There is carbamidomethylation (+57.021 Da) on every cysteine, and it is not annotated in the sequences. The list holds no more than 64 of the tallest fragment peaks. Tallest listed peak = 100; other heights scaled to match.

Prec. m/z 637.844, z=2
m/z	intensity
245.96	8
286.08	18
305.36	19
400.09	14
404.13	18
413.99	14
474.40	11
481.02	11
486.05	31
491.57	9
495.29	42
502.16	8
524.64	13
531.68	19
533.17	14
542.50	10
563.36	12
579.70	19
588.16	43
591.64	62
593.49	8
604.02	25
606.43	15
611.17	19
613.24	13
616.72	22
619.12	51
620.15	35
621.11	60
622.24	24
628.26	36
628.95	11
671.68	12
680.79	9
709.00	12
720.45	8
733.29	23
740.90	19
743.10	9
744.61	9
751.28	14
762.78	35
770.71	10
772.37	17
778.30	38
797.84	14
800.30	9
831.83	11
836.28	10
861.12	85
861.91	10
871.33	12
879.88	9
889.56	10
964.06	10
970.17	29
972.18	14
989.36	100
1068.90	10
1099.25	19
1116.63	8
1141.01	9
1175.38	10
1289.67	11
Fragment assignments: 404.13 = y(4), 733.29 = y(7) +ESI, 861.12 = y(8) +Q, 989.36 = y(9) +Q, 495.29 = y(9) 2+, 1175.38 = y(10) +W, 588.16 = y(10) 2+, 286.08 = b(2) +VW, 413.99 = b(3) +Q, 871.33 = b(7), 970.17 = b(8) +V, 628.95 = prec-H2O 2+
Proposed peptide: VWQQESIVSAK
Match confidence: 99%
Not ruled out: n/a
Modified residues: none
Elemental formula: C57H91N15O18
Monoisotopic mass: 1273.6667 Da
Matched intensity: 31%
Bonds covered: 6 of 10
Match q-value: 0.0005
Measured neutral mass: 1273.673 Da
Residues the ladder does not order: E5-I7, S9-K11

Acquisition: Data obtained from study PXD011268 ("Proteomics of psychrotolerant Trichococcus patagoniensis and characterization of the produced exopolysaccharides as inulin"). The biological material was derived from Trichococcus patagoniensis. The sample: strain: DSM 18806T; material: cells; treatment: growth at 30 °C; extract: French press lysate, in-gel tryptic digest; fraction: gel slice c. The sample was digested using trypsin. Which instrument and fragmentation? LTQ Orbitrap and CID. Fragment masses are of low resolution, good to about 0.5 m/z.